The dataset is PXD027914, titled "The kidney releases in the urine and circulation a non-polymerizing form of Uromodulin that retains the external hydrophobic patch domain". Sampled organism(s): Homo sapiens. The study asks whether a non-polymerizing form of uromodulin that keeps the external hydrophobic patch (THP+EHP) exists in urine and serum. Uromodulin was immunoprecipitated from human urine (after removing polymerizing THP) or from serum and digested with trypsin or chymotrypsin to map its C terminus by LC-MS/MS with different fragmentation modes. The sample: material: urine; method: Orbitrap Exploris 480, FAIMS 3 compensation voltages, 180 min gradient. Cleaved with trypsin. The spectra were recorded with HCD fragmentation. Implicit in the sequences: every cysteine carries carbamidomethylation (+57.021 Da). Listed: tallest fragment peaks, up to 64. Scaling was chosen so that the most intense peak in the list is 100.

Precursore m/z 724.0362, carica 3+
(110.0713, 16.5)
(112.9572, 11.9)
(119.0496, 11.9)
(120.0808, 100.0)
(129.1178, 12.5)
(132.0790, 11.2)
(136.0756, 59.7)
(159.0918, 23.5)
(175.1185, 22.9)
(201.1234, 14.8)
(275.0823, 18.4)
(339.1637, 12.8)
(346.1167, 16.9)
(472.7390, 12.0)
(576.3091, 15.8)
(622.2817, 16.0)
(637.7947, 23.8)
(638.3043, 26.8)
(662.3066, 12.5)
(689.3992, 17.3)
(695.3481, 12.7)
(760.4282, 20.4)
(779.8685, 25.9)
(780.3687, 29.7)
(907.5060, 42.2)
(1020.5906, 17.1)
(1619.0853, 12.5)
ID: NCAISTENFLIFALSNSLR, 90%
Modified residues: only the fixed ones
Molecular formula: C95H152N26O30S
Theoretical neutral mass: 2169.0888 Da
Error: -1.0 ppm
Intensity explained: 46%
Backbone bonds with an ion: 8 of 18
From protein: Low-density lipoprotein receptor-related protein 2 (LRP2, P98164)
Species: Homo sapiens
Stretches of unproven order: N1-C2, I4-L10, S15-L18
Identified fragments: {"120.0808": "immonium F", "175.1185": "y1", "201.1234": "internal IS", "275.0823": "b2", "346.1167": "b3", "576.3091": "y5", "689.3992": "y6", "760.4282": "y7", "907.5060": "y8", "1020.5906": "y9"}